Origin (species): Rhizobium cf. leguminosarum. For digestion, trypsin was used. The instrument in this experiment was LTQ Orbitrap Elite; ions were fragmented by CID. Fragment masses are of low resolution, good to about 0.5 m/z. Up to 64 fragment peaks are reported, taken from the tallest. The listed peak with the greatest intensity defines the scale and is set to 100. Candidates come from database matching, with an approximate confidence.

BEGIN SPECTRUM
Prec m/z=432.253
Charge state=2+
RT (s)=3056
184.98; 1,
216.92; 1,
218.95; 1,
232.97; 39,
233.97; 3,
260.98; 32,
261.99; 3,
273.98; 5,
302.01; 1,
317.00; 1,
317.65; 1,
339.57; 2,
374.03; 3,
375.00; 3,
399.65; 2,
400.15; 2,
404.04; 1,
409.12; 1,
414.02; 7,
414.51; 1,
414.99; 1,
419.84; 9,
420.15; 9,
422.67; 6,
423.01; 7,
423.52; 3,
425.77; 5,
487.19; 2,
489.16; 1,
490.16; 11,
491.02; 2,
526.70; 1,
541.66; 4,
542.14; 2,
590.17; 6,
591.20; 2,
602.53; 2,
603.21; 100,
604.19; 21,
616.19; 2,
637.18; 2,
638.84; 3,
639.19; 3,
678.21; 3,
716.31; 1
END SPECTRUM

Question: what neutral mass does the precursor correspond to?
862.491 Da, which is the difference m/z − 1.00728 multiplied by 2.

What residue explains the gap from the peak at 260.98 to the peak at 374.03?
The gap comes to 113.05. The residue that fits is leucine or isoleucine (L/I), residue mass 113.08.

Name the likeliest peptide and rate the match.
FIIDTVR (confidence 95%)

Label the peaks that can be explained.
a2 (232.97); b2 (260.98); y2 (273.98); b3 (374.03); y4 (490.16); y4 13C (491.02); b5 (590.17); b5 13C (591.20); y5 (603.21); y5 13C (604.19)

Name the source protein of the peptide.
Nucleoside hydrolase (A4A59_18545, A0A154IJV5, Rhizobium leguminosarum), residues 109 to 115; it is shared, with other genes numbering 19.

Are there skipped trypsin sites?
Zero.